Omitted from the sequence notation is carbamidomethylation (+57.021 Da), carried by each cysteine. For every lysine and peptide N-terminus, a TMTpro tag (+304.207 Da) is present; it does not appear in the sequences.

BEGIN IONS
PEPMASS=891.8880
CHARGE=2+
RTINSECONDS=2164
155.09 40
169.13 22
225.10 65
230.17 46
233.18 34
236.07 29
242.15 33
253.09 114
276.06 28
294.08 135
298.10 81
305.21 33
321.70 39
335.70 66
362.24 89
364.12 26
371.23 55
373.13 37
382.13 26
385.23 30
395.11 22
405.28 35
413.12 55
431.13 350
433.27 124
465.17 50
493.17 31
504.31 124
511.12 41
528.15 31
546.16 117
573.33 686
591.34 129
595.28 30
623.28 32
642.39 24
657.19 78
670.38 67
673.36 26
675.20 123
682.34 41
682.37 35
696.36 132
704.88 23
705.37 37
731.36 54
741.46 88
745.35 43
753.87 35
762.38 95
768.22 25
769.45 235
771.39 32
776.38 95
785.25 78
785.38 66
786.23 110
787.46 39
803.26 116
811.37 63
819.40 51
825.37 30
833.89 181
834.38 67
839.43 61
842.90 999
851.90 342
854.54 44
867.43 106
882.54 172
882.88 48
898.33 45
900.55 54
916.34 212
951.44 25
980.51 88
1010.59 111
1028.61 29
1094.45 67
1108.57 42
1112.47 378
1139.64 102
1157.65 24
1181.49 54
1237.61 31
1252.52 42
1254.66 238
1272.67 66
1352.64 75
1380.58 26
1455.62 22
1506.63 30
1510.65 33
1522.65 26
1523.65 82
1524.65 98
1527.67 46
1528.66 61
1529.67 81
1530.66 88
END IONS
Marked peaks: 225.10 is int. DH-CO | 242.15 is int. LQ | 253.09 is int. DH | 276.06 is y2-H2O | 294.08 is y2 | 298.10 is int. HC | 305.21 is intact tag | 362.24 is b1 | 364.12 is int. S(ph)PV | 373.13 is int. QED | 382.13 is int. EDH | 405.28 is a2 | 413.12 is y3-H2O | 431.13 is y3 | 433.27 is b2 | 504.31 is b3 | 528.15 is y4-H2O | 546.16 is y4 | 573.33 is b4-H3PO4 | 657.19 is y5-H2O | 670.38 is b5-H3PO4 | 675.20 is y5 | 682.34 is int. PVLQED | 696.36 is b11-H3PO4 2+ | 745.35 is b11 2+ | 769.45 is b6-H3PO4 | 776.38 is b12-H3PO4 2+ | 785.25 is y6-H2O | 786.23 is y6-NH3 | 803.26 is y6 | 825.37 is b12 2+ | 839.43 is a6 | 842.90 is p-H3PO4 2+ | 867.43 is b6 | 882.54 is b7-H3PO4 | 882.88 is p-H2O 2+ | 898.33 is y7-H2O | 916.34 is y7 | 980.51 is b7 | 1010.59 is b8-H3PO4 | 1094.45 is y9-H2O | 1108.57 is b8 | 1112.47 is y9 | 1139.64 is b9-H3PO4 | 1181.49 is y10-H3PO4 | 1237.61 is b9 | 1252.52 is y11-H3PO4 | 1254.66 is b10-H3PO4 | 1352.64 is b10
Candidate sequences:
* GAAS(ph)PVLQEDHCD, confident, 99%
Modified residues: phosphorylation on S4; Molecular formula: C64[13C]7H113N18[15N]2O29PS; Monoisotopic mass: 1781.7616 Da; Explained intensity: 69%; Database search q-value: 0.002; Stretches of unproven order: P5-V6

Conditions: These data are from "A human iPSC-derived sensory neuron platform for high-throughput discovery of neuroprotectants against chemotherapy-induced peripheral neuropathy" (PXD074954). The origin of the sample is Homo sapiens. The sample: run type: fraction series; extract: Fe-NTA phosphopeptide enrichment; fraction: 17. The protease here was trypsin. MS2 spectra: HCD, acquired on Orbitrap Ascend.